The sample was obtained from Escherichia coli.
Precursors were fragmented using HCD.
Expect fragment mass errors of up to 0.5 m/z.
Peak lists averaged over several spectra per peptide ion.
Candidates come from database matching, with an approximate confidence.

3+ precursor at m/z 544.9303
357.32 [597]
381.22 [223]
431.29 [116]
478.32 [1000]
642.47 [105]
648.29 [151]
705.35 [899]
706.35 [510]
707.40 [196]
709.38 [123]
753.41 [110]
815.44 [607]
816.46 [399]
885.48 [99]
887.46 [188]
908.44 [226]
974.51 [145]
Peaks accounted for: 381.22 (y3) | 478.32 (y4) | 815.44 (y7) | 648.29 (b6) | 705.35 (b7) | 887.46 (b9-H2O) | 974.51 (b10-H2O) | 706.35 (b7 13C) | 816.46 (y7 13C)
Putative peptide: Q(-17.03)EVHGNGLSSYPHPK
Reliability: fairly high
PTMs: cyclisation to pyroglutamate on Q1; Theoretical neutral mass: 1631.7692 Da; Explained intensity: 72%; Backbone bonds with an ion: 5 of 14; Protein match: Pyruvate dehydrogenase E1 component (aceE, P0AFG8); Taxon: Escherichia coli